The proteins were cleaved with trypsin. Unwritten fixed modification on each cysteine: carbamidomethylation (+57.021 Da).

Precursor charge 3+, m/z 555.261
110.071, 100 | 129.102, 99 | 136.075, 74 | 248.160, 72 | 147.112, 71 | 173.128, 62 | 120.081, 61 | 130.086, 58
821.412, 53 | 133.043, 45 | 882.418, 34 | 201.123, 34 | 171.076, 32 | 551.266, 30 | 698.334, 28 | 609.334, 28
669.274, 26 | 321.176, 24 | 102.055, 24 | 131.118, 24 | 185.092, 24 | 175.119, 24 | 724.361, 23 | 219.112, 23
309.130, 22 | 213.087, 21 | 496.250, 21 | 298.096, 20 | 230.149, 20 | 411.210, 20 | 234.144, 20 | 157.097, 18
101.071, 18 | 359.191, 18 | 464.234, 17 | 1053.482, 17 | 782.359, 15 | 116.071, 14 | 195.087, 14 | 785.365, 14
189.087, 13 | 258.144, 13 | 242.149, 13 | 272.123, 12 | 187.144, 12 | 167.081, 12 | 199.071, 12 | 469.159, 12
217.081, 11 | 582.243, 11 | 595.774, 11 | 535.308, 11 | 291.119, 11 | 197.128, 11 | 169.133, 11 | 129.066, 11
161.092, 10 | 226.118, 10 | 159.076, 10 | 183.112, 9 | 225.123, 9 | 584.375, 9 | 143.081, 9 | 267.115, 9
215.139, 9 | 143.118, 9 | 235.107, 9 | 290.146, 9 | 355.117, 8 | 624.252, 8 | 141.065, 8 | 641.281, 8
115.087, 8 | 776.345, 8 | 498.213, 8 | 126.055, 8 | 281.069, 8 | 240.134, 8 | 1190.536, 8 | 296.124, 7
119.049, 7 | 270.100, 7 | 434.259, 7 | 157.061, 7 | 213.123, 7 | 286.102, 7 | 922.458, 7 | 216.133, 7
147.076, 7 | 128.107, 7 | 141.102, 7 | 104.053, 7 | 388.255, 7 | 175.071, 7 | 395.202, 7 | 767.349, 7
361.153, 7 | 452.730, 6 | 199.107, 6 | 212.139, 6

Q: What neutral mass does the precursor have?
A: 1662.761 Da, calculated as (m/z − 1.00728) × 3.

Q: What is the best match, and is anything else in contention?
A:
1. ISLCHGNPSFSSETK (99%)

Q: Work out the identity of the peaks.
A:
110.071  Imm-H
129.102  y_1-H2O
248.160  y_2
147.112  y_1
173.128  a_2
120.081  Imm-F
130.086  y_1-NH3
133.043  Imm-C(cam)
882.418  y_8
201.123  b_2
551.266  y_5
698.334  y_6
102.055  Imm-E
309.130  internal-HGN
230.149  y_2-H2O
359.191  y_3-H2O
464.234  y_4
1053.482  y_10
782.359  b_7
116.071  y_2-NH3 2+
785.365  y_7
469.159  internal-CHGN
595.774  y_11 2+
183.112  b_2-H2O
355.117  internal-CHG
498.213  internal-SLCH
1190.536  y_11
767.349  y_7-H2O
361.153  internal-SLC

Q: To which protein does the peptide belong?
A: Murinoglobulin-1 (Mug1, Q03626), residues 266 to 280.

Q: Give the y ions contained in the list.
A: y1, y2, y4, y5, y6, y7, y8, y10 and y11.

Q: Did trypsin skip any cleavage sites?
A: No.

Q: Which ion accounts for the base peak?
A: For m/z 110.071, the assignment is Imm-H: the immonium ion of histidine.